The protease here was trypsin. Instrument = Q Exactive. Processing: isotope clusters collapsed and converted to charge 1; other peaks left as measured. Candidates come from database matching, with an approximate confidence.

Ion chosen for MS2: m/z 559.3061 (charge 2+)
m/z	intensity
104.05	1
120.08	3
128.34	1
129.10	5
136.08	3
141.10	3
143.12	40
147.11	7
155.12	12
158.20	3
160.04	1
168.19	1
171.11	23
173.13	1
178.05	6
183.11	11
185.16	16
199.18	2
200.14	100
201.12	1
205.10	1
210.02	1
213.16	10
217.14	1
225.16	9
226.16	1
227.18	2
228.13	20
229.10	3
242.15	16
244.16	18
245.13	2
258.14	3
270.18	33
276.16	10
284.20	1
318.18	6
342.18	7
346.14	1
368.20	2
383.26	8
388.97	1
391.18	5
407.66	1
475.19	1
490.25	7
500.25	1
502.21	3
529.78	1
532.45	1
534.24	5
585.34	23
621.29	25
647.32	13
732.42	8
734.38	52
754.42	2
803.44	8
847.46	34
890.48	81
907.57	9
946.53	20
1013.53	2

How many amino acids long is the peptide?
Residues: 10.

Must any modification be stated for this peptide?
No reportable modification.

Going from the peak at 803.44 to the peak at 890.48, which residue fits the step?
Difference 87.04, in line with serine (S) (residue mass 87.03).

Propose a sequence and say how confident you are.
  NISAFPMLPK | 99%

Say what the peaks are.
147.11: y1
244.16: y2
585.34: y5
732.42: y6
803.44: y7
890.48: y8
228.13: b2
129.10: y1-H2O
226.16: y2-H2O
368.20: b4-H2O
200.14: a2
342.18: int PML
104.05: immonium M
120.08: immonium F

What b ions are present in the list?
b2.